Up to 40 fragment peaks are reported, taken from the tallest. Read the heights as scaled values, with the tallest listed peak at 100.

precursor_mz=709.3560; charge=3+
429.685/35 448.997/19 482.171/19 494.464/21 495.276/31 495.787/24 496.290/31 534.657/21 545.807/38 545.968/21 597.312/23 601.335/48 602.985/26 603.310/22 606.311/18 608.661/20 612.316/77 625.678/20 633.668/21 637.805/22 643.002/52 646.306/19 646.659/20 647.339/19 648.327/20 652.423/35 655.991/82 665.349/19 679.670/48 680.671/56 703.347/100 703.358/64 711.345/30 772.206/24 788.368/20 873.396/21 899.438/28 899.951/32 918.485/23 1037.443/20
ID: AEKPKNAIHTYTQAGSHMAA 60%
Precursor neutral mass: 2125.046 Da
Ions assigned:
* 873.40 = y9
* 899.44 = y17++
* 495.28 = b9++
* 545.81 = b10++
* 703.35 = parent-H2O+++

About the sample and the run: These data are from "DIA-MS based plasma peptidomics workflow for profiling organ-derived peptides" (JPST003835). This sample is of Mus musculus origin. Experimental condition: material: liver; extract: endogenous peptide extract. There was no protease digestion in this experiment. Instrument | timsTOF HT.